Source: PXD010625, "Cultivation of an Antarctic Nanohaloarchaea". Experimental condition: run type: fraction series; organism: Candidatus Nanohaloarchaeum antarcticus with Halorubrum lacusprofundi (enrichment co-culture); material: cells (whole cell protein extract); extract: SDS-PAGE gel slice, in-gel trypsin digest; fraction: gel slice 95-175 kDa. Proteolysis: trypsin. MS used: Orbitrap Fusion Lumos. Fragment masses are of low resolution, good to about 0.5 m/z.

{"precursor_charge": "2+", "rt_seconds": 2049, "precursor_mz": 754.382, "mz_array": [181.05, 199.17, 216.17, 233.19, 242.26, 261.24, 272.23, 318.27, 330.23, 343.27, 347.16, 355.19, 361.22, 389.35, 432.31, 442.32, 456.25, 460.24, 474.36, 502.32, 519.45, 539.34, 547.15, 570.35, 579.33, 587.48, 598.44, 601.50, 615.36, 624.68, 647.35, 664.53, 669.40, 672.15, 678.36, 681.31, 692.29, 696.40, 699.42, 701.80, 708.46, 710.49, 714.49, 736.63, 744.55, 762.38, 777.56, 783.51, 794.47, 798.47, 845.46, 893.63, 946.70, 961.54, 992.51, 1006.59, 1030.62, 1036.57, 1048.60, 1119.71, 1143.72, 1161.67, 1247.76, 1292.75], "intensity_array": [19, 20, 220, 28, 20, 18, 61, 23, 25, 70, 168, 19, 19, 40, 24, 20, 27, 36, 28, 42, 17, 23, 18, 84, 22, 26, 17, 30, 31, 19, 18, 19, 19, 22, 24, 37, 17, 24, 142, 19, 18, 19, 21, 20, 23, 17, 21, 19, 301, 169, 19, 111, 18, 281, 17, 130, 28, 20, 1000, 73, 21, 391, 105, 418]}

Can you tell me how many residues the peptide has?
Residue count: 13.

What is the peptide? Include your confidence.
SQMISYVENIAPR (0.99)

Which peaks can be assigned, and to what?
199.17 b2-NH3; 216.17 b2; 272.23 y2; 330.23 b3-NH3; 343.27 y3; 347.16 b3; 432.31 a4; 442.32 b4-H2O; 456.25 y4; 460.24 b4; 570.35 y5; 681.31 y6-H2O; 699.42 y6; 798.47 y7; 961.54 y8; 1030.62 y9-H2O; 1048.60 y9; 1143.72 y10-H2O; 1161.67 y10; 1292.75 y11